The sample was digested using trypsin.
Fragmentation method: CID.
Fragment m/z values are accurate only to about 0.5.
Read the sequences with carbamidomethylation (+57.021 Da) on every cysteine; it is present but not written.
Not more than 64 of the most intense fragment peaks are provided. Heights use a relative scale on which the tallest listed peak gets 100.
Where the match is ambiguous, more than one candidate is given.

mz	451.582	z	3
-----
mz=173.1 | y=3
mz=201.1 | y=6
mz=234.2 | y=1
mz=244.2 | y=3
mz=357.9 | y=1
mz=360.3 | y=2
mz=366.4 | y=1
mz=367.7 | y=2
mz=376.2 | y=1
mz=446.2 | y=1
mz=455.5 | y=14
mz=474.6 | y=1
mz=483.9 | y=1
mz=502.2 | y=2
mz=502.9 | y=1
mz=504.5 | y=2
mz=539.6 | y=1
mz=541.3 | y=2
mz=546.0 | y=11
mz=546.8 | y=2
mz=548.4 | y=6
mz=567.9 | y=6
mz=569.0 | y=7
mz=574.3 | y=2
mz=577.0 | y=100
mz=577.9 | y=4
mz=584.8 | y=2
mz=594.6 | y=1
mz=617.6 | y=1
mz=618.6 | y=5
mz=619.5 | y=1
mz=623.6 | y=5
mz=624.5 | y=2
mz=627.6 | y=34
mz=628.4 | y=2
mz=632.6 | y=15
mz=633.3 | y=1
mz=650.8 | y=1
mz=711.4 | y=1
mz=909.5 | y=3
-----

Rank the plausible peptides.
{"VTGWPTHTIVGGK": "confident"}

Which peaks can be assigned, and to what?
173.1 a2; 201.1 b2; 244.2 y3-17; 455.5 y9^2+; 548.4 y10^2+; 567.9 y11-18^2+; 574.3 y6; 577.0 y11^2+; 627.6 y12^2+; 711.4 y7; 909.5 y9

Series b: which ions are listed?
b2.

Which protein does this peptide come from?
Dihydroorotase (B9G79_05850, A0A1Z3N6M5, Bdellovibrio bacteriovorus), residues 415 to 427.

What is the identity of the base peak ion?
Ion y11^2+ is the peak at m/z 577.0: the last 11 residues (GWPTHTIVGGK), charge 2+.